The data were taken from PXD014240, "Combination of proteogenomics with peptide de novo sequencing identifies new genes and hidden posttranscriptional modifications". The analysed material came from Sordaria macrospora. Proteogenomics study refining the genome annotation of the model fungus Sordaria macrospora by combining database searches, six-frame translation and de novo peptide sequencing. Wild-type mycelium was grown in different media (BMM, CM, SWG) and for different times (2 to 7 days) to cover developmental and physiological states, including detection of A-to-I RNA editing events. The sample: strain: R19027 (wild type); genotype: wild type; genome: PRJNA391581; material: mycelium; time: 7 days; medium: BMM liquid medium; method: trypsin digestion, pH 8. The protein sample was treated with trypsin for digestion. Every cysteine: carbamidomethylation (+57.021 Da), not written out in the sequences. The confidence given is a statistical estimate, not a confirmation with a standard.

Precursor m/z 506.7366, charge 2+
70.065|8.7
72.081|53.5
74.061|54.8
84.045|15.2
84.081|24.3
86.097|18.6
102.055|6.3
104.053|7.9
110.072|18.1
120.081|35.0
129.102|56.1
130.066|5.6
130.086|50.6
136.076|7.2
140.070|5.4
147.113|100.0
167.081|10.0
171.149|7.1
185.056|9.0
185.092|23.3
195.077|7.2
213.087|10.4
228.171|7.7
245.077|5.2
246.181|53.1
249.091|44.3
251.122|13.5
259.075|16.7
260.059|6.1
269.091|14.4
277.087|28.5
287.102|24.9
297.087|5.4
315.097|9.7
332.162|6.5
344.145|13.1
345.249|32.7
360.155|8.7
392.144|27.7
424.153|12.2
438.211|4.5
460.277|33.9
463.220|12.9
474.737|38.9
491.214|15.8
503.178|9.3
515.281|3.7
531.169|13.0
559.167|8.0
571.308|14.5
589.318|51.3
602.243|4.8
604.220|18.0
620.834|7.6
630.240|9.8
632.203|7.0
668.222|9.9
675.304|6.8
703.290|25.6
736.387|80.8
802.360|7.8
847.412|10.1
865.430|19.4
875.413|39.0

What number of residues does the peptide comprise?
The peptide is 8 residues long.

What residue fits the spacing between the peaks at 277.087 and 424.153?
Delta = 147.066; match: phenylalanine (F) (residue mass 147.068).

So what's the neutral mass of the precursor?
Multiplying (m/z − 1.00728) by 2 gives a neutral mass of 1011.459 Da.

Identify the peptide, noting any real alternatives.
M(ox)EFEDVVK (99%)

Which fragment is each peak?
147.113 = y1 | 246.181 = y2 | 345.249 = y3 | 460.277 = y4 | 589.318 = y5 | 736.387 = y6 | 865.430 = y7 | 277.087 = b2 | 424.153 = b3 | 668.222 = b5 | 129.102 = y1-H2O | 130.086 = y1-NH3 | 228.171 = y2-H2O | 571.308 = y5-H2O | 847.412 = y7-H2O | 213.087 = b2-CH4SO | 259.075 = b2-H2O | 360.155 = b3-CH4SO | 604.220 = b5-CH4SO | 703.290 = b6-CH4SO | 802.360 = b7-CH4SO | 249.091 = a2 | 474.737 = precursor-CH4SO^2 | 245.077 = internal ED | 344.145 = internal EDV | 392.144 = internal FED | 491.214 = internal FEDV | 72.081 = imm V | 84.045 = imm E-H2O | 84.081 = imm K-NH3 | 102.055 = imm E | 104.053 = imm M | 120.081 = imm F